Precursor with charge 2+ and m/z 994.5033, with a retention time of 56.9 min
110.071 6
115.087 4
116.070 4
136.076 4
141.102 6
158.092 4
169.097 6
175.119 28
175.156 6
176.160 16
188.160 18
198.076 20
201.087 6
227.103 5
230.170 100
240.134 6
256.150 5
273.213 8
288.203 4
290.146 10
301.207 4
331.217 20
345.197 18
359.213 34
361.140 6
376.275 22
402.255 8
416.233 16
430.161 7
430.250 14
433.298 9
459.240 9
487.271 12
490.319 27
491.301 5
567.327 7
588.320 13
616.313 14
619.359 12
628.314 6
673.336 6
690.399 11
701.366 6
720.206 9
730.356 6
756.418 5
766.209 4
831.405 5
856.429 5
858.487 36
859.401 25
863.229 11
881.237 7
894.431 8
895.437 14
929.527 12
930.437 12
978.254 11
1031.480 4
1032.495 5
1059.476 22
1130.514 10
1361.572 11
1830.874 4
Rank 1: [+229.1629]-EAGEGGEAEAPAAEGGK[+229.1629]
Probability correct: 99%
Formula: C77[13C]8H136N20[15N]2O32 | Bonds covered: 15 of 16 | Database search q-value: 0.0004 | Species: Homo sapiens | Neutral mass: 1986.992 Da
Fragment matches: internal AP-28 (141.102); internal AP (169.097); internal EA (201.087); intact tag (230.170); internal APA (240.134); a1 (331.217); b1 (359.213); y1 (376.275); a2 (402.255); b2 (430.250); y2 (433.298); b3 (487.271); y3 (490.319); a4 (588.320); b4 (616.313); y4 (619.359); b5 (673.336); y5 (690.399); b6 (730.356); a7 (831.405); y7 (858.487); b7 (859.401); y8 (929.527); b8 (930.437); a9 (1031.480); b9 (1059.476); b10 (1130.514)

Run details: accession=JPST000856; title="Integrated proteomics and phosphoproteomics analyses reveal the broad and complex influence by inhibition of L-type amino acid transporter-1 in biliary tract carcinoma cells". Biological source: Homo sapiens. Sample conditions: strain: KKU-100; material: biliary tract cancer cells; extract: whole proteome. Proteolytic enzyme: trypsin. The mass spectrometer used for acquisition was Q Exactive.